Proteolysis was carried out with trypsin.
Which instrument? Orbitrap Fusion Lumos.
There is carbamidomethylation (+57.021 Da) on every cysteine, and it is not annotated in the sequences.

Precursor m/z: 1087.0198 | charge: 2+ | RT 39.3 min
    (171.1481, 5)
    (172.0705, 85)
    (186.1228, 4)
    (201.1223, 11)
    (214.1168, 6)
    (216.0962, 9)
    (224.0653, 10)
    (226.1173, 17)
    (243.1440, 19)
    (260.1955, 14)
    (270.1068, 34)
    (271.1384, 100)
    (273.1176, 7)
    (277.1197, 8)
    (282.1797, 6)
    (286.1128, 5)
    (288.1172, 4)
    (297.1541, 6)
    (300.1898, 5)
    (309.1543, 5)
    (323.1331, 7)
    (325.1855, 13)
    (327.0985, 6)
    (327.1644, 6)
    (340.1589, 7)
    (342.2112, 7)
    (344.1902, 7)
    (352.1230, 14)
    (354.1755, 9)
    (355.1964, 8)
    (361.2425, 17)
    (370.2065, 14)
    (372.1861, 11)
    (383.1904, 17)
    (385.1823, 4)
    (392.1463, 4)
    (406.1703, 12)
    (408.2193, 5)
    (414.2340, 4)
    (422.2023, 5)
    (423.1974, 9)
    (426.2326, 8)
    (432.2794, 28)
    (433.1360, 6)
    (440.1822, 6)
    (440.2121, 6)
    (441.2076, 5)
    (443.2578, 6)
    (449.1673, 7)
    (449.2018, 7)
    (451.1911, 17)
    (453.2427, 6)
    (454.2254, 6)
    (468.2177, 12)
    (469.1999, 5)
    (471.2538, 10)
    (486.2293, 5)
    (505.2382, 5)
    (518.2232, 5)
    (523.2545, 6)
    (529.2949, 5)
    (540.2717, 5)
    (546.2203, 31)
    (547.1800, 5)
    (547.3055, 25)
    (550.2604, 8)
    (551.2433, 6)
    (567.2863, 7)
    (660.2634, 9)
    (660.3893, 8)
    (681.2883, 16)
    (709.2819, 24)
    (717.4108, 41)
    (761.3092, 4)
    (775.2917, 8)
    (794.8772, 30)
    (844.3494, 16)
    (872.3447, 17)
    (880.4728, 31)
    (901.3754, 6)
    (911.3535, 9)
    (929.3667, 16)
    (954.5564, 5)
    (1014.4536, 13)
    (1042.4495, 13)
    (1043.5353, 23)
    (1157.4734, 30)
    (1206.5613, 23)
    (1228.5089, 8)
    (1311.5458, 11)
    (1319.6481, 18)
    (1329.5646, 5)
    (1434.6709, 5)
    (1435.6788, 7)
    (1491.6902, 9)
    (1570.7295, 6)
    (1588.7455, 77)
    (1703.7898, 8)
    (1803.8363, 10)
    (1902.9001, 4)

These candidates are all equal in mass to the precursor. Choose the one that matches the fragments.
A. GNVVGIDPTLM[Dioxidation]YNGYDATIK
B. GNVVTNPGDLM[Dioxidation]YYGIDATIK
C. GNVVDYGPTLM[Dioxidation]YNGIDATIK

GNVVTNPGDLM[Dioxidation]YYGIDATIK, choice B.

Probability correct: 0.90
Assigned peaks:
* 172.0705 = b2
* 186.1228 = internal NV-CO
* 201.1223 = internal VT
* 214.1168 = internal NV
* 216.0962 = internal TN
* 243.1440 = a3
* 260.1955 = y2
* 270.1068 = internal PGD
* 271.1384 = b3
* 277.1197 = internal LM[Dioxidation]
* 282.1797 = internal VVT-H2O
* 288.1172 = internal DAT
* 300.1898 = internal VVT
* 327.0985 = internal M[Dioxidation]Y
* 342.2112 = a4
* 361.2425 = y3
* 370.2065 = b4
* 383.1904 = internal PGDL
* 392.1463 = internal DLM[Dioxidation]
* 414.2340 = internal NVVT
* 432.2794 = y4
* 440.1822 = internal LM[Dioxidation]Y
* 443.2578 = a5
* 449.1673 = internal GDLM[Dioxidation]
* 449.2018 = internal YGID
* 453.2427 = b5-H2O
* 454.2254 = b5-NH3
* 471.2538 = b5
* 529.2949 = y5-H2O
* 546.2203 = internal PGDLM[Dioxidation]
* 547.1800 = internal M[Dioxidation]YYG
* 547.3055 = y5
* 567.2863 = b6-H2O
* 660.3893 = y6
* 709.2819 = internal PGDLM[Dioxidation]Y
* 717.4108 = y7
* 794.8772 = y14^2
* 880.4728 = y8
* 1043.5353 = y9
* 1206.5613 = y10
* 1319.6481 = y11
* 1434.6709 = y12
* 1435.6788 = y12 iso1
* 1491.6902 = y13
* 1570.7295 = y14-H2O
* 1588.7455 = y14
* 1803.8363 = y16
* 1902.9001 = y17